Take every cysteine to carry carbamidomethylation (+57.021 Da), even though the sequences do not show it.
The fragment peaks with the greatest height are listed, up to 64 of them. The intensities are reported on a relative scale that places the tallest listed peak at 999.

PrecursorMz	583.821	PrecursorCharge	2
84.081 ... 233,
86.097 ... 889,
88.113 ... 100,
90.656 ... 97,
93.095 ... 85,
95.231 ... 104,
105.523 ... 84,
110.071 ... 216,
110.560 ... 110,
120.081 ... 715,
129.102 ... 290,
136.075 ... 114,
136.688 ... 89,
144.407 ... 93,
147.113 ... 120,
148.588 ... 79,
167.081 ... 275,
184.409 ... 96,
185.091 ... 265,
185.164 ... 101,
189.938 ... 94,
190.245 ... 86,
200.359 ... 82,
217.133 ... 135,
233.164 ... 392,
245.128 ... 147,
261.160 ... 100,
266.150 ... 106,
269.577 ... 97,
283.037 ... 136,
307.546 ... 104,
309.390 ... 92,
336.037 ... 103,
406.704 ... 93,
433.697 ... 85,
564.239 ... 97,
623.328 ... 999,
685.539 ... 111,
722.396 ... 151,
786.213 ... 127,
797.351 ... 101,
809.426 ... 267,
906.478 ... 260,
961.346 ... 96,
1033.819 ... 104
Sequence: LFPSVPFFGR (90%)
Modifications: none
Formula: C59H83N13O12
Theoretical neutral mass: 1165.6284 Da
Intensity explained: 55%
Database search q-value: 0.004
Order not fixed by the main ion series: L1-F2, P6-R10
Peak assignments: immonium L/I (86.10), immonium F (120.08), internal PS-H2O (167.08), internal PS (185.09), internal FP-CO (217.13), a2+ (233.16), internal FP (245.13), b2+ (261.16), y5+ (623.33), y6+ (722.40), y7+ (809.43), y8+ (906.48)

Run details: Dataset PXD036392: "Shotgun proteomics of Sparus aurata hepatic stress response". The origin of the sample is Sparus aurata. The sample: material: liver; trial: net handling; time: 45 days. The peptides come from proteins digested with trypsin. Acquisition instrument: Q Exactive.